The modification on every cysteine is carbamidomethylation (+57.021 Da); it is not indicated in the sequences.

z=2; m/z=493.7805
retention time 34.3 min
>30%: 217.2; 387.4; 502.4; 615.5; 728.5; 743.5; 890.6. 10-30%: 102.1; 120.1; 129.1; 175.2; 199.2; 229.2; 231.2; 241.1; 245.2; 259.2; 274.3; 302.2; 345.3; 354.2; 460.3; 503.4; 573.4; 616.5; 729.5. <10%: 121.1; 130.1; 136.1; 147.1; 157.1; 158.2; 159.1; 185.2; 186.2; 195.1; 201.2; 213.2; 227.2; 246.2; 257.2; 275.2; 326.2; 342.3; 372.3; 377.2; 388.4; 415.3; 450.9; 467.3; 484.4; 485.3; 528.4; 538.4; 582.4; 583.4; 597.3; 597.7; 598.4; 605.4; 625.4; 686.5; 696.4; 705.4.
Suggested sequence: EELLDLVR
Conf.: 99%
Chemical formula: C43H75N11O15 | Mass error: +2.1 ppm | Intensity explained: 52% | Cleavages seen: 6 of 7 | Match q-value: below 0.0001 | Protein: ATP-dependent DNA helicase Hel308 (hel308, A9A311) | Observed mass: 985.546 Da
Interpreted peaks:
a1: 102.1
y1-H2O: 157.1
y1: 175.2
a2: 231.2
b2-H2O: 241.1
y2-NH3: 257.2
b2: 259.2
y2: 274.3
b3-H2O: 354.2
b3: 372.3
y3: 387.4
y3 13C: 388.4
b4-H2O: 467.3
y4-H2O: 484.4
y4: 502.4
y4 13C: 503.4
b5-H2O: 582.4
y5-NH3: 598.4
y5: 615.5
y5 13C: 616.5
y6: 728.5
y6 13C: 729.5

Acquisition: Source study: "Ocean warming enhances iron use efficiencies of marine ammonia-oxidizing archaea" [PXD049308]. Taxonomy: Nitrosopumilus maritimus SCM1. Experimental condition: strain: SCM1; material: whole cells; medium: trace metal clean medium with 1 mM ammonia. The sample was digested using trypsin. Note that the instrument was Orbitrap Fusion. Fragment tolerance: 0.5 m/z.